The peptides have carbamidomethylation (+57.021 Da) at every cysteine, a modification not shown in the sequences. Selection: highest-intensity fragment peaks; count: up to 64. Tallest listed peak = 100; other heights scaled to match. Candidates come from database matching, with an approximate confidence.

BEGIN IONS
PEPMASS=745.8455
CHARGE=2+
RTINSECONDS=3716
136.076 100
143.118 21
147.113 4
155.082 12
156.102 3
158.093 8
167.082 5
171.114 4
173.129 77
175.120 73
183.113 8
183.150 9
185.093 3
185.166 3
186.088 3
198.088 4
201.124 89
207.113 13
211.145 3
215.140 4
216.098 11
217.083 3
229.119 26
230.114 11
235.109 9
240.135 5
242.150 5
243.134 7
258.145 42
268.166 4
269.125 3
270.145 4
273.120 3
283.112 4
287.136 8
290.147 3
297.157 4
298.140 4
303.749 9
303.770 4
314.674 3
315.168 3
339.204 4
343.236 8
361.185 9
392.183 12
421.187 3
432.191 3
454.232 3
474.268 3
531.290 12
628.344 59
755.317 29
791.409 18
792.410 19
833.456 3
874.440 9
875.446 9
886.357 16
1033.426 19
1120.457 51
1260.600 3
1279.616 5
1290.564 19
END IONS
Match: SIGISFMGNYMDR
How sure: secure
Lower-ranked matches: none
PTMs: none; Elemental formula: C64H99N17O20S2; Mass error: +4.7 ppm; Explained intensity: 63%; Backbone bonds with an ion: 9 of 12; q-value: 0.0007
Peak annotations: y_1 = 175.120, y_2 = 290.147, y_3 = 421.187, y_6 = 755.317, y_7 = 886.357, y_8 = 1033.426, y_9 = 1120.457, y_11 = 1290.564, b_2 = 201.124, b_3 = 258.145, y_1-17 = 158.093, y_2-17 = 273.120, b_2-18 = 183.113, b_3-18 = 240.135, a_2 = 173.129, IG-28 internal = 143.118, IG internal = 171.114, SF-28 internal = 207.113, SF internal = 235.109, imm. Y = 136.076
Likely also present: DLYANTVLSGGTTM[+15.9949]YPGIADR, charge 3, m/z 744.36; its peaks: b_2 = 229.119, y_3 = 361.185, b_3 = 392.183, y_4 = 474.268, y_5 = 531.290, y_6 = 628.344, y_7 = 791.409

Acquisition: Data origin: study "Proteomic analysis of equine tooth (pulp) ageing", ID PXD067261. The sample derives from Equus caballus. Recorded for this sample: material: dental pulp of cheek tooth; extract: guanidine hydrochloride extract. Proteolytic enzyme: trypsin. Source instrument: Q Exactive HF.